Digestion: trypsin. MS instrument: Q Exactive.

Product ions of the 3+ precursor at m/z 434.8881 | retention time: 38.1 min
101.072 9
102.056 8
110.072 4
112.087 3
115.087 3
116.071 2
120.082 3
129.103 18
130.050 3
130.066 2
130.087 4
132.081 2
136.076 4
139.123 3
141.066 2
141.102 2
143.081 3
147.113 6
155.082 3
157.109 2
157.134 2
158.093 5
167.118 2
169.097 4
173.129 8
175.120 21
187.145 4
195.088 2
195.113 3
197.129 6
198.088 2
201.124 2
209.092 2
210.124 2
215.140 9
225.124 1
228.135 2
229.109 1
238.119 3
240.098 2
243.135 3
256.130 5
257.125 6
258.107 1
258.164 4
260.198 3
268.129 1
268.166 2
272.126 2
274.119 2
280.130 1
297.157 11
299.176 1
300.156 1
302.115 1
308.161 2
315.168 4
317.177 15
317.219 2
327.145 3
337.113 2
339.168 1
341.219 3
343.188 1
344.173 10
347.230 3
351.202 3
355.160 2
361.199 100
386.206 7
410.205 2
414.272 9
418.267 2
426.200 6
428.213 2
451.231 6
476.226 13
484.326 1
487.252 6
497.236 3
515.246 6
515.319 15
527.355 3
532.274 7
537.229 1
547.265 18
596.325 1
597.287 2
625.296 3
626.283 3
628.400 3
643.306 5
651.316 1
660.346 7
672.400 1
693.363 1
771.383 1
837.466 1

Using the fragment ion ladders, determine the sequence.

With m/z 434.8881 and charge 3+, the precursor has a neutral mass of 1301.642 Da.

y series, read from the C-terminus, beginning at water plus a proton (19.018):
y1 175.120: +156.102 = R
y2 361.199: +186.079 = W
y3 476.226: +115.027 = D
y4 547.265: +71.039 = A
y5 660.346: +113.081 = L/I
Whole peptide (MH+) minus the last y ion: 642.30 = a stretch of undetermined residues

b ladder as read from the N-terminus, with a proton (1.007) as the base:
b(n) 315.168: +314.161 = a gap that could be K + W
b(n) 386.206: +71.038 = A
b(n) 515.246: +129.040 = E
b(n) 643.306: +128.060 = Q

Together the steps give [314.161]AEQLADWR, with each open stretch written as its mass. L is written for L/I.

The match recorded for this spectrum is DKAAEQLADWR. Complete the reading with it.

DKA weighs 314.159, for the gap of 314.161.
The whole peptide comes to 1301.636 Da, against 1301.642 measured.

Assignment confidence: 99%
Ion assignments: 361.20 = y2, 175.12 = y1, 547.27 = y4, 476.23 = y3, 297.16 = b3-H2O, 344.17 = y2-NH3, 101.07 = imm. Q, 102.06 = imm. E, 660.35 = y5, 386.21 = b4, 487.25 = a5, 515.25 = b5, 158.09 = y1-NH3, 643.31 = b6, 315.17 = b3, 497.24 = b5-H2O, 625.30 = b6-H2O, 115.09 = int. AA-CO, 143.08 = int. AA, 626.28 = b6-NH3, 112.09 = imm. R-NH3, 274.12 = int. DW-CO, 272.13 = int. AAE, 157.11 = y1-H2O, 428.21 = int. QLAD, 343.19 = y2-H2O, 302.12 = int. DW, 300.16 = int. LAD, 771.38 = y6-NH3
Likely interfering peptide: EIIPASIK, charge 2, m/z 435.77; its peaks: 147.11 = y1, 243.14 = b2, 260.20 = y2, 347.23 = y3, 418.27 = y4, 515.32 = y5, 628.40 = y6